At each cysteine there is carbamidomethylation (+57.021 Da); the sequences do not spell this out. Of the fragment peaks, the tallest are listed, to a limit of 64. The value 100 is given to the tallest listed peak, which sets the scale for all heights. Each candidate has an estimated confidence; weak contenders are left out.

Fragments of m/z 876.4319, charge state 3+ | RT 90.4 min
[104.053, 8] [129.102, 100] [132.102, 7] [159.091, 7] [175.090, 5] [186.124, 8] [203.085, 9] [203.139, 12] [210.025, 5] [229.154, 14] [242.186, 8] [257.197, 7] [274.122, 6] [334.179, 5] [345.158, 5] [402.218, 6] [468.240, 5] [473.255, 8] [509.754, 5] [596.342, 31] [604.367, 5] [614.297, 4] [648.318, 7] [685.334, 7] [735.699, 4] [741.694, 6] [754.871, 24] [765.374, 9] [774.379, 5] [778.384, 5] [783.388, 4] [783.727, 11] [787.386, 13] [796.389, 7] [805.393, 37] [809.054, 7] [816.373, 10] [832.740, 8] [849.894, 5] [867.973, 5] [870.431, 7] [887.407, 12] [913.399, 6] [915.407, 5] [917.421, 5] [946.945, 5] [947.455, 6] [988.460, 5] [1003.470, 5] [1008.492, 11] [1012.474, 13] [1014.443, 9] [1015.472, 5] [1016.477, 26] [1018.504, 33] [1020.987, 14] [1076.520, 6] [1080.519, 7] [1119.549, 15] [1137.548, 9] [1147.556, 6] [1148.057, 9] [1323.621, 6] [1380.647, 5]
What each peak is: immonium M 104.053; y1 132.102; immonium W 159.091; int AM-CO 175.090; int GK 186.124; int AM 203.085; y2 203.139; int IK 242.186; int KK 257.197; int AAM 274.122; y3 334.179; int AAMA 345.158; int AMKA 402.218; b4 468.240; y10²⁺ 509.754; b5 596.342; int PDAMKA 614.297; b13²⁺ 754.871; b14-H2O²⁺ 796.389; b14²⁺ 805.393; prec-H2O³⁺ 870.431; b17²⁺ 946.945; b17²⁺ isotope 947.455; b18-H2O²⁺ 1003.470; b9 1008.492; b18²⁺ 1012.474; y19²⁺ 1016.477; y10 1018.504; b19²⁺ 1076.520; y20²⁺ 1080.519; y11 1119.549; b10 1137.548; b21²⁺ 1147.556; b21²⁺ isotope 1148.057; b11 1323.621; b12 1380.647
Suggested sequence: [Gln->pyro-Glu]-QDIKKPAEDEWGKTPDAMKAAMAL 99%
Modified residues: cyclisation to pyroglutamate on the N-terminus
Molecular formula: C115H183N29O37S2
Calculated monoisotopic mass: 2626.2771 Da
Error: -1.2 ppm
Share of listed intensity explained: 56%
Bond coverage: 14 of 23
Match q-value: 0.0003
Protein match: Ferritin light chain (FTL, P02792)
Location: 80-103
Neutral mass: 2626.274 Da
Residues the ladder does not order: Q1-K4, P6-D9, P15-A17

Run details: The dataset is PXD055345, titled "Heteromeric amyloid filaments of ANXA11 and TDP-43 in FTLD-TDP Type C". Organism of origin: Homo sapiens. Recorded for this sample: material: prefrontal cortex, sarkosyl-insoluble filament extract; clinical group: FTLD-TDP type C; extract: sarkosyl-insoluble, chymotrypsin digest; fraction: 1. The protein sample was treated with chymotrypsin for digestion. The fragmentation method was HCD, and the measurements were made on Q Exactive Plus.